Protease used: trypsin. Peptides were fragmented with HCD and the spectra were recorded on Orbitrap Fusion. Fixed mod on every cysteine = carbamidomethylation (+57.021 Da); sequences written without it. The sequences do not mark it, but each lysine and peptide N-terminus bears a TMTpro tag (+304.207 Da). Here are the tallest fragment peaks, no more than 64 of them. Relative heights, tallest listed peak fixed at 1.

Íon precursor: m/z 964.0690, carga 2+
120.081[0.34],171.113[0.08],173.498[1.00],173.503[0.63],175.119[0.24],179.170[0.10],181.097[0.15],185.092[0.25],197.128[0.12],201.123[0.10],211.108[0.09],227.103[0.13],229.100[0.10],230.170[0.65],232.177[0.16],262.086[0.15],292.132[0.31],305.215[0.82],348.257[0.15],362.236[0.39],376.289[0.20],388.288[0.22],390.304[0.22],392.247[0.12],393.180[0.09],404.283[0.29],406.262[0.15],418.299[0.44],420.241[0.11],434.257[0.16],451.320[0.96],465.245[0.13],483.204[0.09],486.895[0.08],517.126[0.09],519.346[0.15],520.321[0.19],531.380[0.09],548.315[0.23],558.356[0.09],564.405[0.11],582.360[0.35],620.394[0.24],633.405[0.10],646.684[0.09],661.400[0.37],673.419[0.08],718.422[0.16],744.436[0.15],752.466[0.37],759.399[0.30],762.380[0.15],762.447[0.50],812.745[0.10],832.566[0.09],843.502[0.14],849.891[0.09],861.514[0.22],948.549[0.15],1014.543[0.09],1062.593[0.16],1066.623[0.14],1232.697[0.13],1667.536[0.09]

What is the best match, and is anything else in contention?
GWLTVSNIGIMK
How sure: 99%

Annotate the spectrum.
y1	451.32
intact tag	305.22
b4	762.45
b1	362.24
y4	752.47
b3	661.40
y2	582.36
b2	548.32
b5	861.51
a2	520.32
b7	1062.59
b4-H2O	744.44
b6	948.55
y7	1066.62
b5-H2O	843.50
b9	1232.70
a3	633.41

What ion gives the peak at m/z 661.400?
For m/z 661.400, the assignment is b3: the first 3 residues (GWL), charge 1+.